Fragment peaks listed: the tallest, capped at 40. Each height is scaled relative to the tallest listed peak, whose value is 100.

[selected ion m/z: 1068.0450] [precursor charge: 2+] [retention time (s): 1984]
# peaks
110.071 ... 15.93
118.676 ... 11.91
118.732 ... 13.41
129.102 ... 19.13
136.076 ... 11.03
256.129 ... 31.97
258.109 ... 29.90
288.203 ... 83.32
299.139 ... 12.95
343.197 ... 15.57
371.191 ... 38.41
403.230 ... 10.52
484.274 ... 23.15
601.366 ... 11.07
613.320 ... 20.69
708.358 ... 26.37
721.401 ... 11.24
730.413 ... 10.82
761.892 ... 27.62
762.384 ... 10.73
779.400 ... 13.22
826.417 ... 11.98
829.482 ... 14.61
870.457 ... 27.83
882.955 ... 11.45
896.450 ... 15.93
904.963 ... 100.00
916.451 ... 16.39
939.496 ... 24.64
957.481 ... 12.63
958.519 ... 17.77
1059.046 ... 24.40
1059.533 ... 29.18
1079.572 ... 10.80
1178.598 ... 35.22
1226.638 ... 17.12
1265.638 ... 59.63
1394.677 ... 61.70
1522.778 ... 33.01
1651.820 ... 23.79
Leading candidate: AADLLEKESGYEVEVVDLR - 0.99
Mods: none; Monoisotopic mass: 2134.0794 Da; Cleavages seen: 13 of 18; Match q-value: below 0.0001; Protein match: Transketolase central region (Amuc_0886, B2UQI4); Position in protein: 217-235; Taxon: Akkermansia muciniphila; Order not shown by the fragments: A1-D3, G10-Y11, L18-R19
Assignments: y(2) at 288.20, y(3) at 403.23, y(5) at 601.37, y(6) at 730.41, y(7) at 829.48, y(8) at 958.52, y(10) at 1178.60, y(11) at 1265.64, y(12) at 1394.68, y(13) at 1522.78, y(13)^2 at 761.89, y(14) at 1651.82, y(14)^2 at 826.42, y(15)^2 at 882.96, y(16)^2 at 939.50, b(3) at 258.11, b(4) at 371.19, b(5) at 484.27, b(6) at 613.32, b(8) at 870.46, b(9) at 957.48, a(4) at 343.20, parent-H2O^2 at 1059.05, parent-NH3^2 at 1059.53, immonium Y at 136.08

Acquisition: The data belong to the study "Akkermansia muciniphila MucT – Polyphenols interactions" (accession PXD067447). Organism: Akkermansia muciniphila ATCC BAA-835. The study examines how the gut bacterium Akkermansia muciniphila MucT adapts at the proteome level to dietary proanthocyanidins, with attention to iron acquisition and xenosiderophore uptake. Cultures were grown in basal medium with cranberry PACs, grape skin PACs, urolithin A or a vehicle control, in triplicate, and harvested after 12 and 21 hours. Conditions of this sample: strain: MucT (ATCC BAA-835); material: cells; medium: basal medium; treatment: vehicle control; time: 12 h. Protein cleavage by trypsin. Mass spectrometer: Orbitrap Exploris 480. Fragmentation method: HCD.